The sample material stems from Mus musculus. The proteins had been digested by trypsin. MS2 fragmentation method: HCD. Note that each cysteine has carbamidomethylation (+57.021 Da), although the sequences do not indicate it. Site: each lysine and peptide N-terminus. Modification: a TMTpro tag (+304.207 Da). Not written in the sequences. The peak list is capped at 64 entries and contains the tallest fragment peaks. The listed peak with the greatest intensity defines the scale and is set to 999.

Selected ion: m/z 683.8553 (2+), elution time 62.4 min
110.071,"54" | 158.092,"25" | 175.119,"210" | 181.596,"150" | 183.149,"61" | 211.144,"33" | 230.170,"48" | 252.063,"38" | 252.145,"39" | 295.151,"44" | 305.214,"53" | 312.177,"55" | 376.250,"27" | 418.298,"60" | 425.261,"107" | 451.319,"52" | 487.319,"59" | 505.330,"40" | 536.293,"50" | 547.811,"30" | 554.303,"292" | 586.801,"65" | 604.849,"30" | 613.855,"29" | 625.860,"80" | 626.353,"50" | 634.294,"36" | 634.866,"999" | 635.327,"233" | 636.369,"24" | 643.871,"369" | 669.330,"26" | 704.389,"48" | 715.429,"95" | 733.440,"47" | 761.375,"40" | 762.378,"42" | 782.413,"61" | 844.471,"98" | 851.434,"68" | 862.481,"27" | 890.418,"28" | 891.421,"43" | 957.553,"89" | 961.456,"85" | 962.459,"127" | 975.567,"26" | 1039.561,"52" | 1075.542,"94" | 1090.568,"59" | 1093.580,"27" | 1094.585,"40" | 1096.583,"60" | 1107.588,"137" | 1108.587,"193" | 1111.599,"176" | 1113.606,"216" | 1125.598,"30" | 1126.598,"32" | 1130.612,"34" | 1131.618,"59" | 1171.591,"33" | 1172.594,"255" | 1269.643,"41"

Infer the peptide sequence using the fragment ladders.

The neutral mass of the precursor (m/z 683.8553, 2+) is 1365.696 Da.

y series, read from the C-terminus, starting from water plus a proton (19.018):
y1 175.119: +156.101 = R
y2 312.177: +137.058 = H
y3 425.261: +113.084 = L/I
y4 554.303: +129.042 = E
y5 669.330: +115.027 = D
y6 782.413: +113.083 = L/I
Mass difference, last y ion to MH+: 584.29 = a stretch that the mass alone does not identify

These singly charged ions give only part of the sequence: [gap 584.29]LDELHR. Mass does not tell L from I, so L stands for either.

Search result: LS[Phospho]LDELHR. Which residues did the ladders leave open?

584.29: [TMTpro]-LS[Phospho], 584.290 by calculation
Whole peptide: calculated 1365.698 Da, measured 1365.696.

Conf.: confident, 99%
Assignments: 110.071 = immonium H; 158.092 = y1-NH3; 175.119 = y1; 295.151 = y2-NH3; 305.214 = whole tag; 312.177 = y2; 418.298 = b1; 425.261 = y3; 487.319 = b2-H3PO4; 536.293 = y4-H2O; 547.811 = b7-H3PO4 2+; 554.303 = y4; 634.866 = prec-H3PO4 2+; 669.330 = y5; 715.429 = b4-H3PO4; 782.413 = y6; 844.471 = b5-H3PO4; 851.434 = y7-H3PO4; 957.553 = b6-H3PO4